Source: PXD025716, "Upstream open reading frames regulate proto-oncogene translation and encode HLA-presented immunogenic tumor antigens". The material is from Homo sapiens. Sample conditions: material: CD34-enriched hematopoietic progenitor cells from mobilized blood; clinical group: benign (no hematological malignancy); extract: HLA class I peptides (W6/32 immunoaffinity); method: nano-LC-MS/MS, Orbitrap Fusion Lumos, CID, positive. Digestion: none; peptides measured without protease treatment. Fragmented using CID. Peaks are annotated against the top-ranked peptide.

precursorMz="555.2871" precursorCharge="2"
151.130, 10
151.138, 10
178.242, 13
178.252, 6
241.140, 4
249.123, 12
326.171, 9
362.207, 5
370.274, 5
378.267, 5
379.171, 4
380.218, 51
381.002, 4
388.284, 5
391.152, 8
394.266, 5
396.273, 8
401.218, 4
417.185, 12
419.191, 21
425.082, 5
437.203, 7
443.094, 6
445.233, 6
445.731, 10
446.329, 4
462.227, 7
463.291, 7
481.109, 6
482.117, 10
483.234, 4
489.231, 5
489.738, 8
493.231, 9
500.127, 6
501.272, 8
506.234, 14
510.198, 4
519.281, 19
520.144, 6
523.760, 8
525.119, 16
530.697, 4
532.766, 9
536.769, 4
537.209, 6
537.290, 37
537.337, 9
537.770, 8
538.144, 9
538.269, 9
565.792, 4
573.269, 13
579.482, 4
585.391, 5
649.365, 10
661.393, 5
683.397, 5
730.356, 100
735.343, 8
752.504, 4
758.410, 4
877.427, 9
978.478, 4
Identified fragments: 380.218 y3 +FTI, 661.393 y6 +PAI, 730.356 b6, 877.427 b7 +F, 978.478 b8 +T, 362.207 y3-18, 758.410 y7-18
Likeliest peptide: WFDPAIFTI
Confidence: strong, 95%
Molecular formula: C57H76N10O13
Matched intensity: 28%
Backbone bonds with an ion: 4 of 8
Precursor neutral mass: 1108.560 Da
Order not shown by the fragments: W1-D3, P4-I6